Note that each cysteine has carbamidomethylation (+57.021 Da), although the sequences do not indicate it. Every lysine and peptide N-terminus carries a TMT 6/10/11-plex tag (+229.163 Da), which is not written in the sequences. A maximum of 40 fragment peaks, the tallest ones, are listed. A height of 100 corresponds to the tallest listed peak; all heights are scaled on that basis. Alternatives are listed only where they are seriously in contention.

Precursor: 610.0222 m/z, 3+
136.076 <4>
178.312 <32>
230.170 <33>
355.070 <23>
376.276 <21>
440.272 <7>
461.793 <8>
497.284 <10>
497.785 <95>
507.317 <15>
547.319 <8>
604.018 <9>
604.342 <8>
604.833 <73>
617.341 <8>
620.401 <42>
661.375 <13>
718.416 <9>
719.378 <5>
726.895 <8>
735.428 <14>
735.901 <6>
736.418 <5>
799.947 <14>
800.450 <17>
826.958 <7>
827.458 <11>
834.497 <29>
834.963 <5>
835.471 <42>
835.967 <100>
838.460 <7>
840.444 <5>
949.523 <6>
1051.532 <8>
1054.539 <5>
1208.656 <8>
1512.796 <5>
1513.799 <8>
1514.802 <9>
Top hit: YKEDVDLMK
Assignment confidence: 99%
Theoretical neutral mass: 1827.0421 Da
Bonds covered: 7 of 8
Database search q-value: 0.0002
Precursor neutral mass: 1827.045 Da
Peak annotations: 136.076 (Imm-Y), 230.170 (whole tag), 376.276 (y1), 440.272 (b3²⁺), 497.785 (b4²⁺), 507.317 (y2), 547.319 (b5²⁺), 604.018 (parent-H2O³⁺), 604.342 (parent-NH3³⁺), 604.833 (b6²⁺), 620.401 (y3), 661.375 (b7²⁺), 718.416 (y8²⁺), 726.895 (b8²⁺), 735.428 (y4), 834.497 (y5), 949.523 (y6), 1208.656 (b6)

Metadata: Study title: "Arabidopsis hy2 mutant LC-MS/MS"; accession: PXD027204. The sample analysed here came from Arabidopsis thaliana. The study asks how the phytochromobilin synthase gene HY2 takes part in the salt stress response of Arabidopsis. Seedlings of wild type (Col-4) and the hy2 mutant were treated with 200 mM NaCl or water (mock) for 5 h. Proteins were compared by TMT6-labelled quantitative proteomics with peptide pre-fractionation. Sample conditions: strain: Col-4; material: seedlings; genotype: wild type; medium: half-strength Murashige and Skoog, 1% sucrose, agar; fraction: 5. Proteolytic enzyme: trypsin. The spectra come from Orbitrap Fusion Lumos, and fragmentation was by HCD.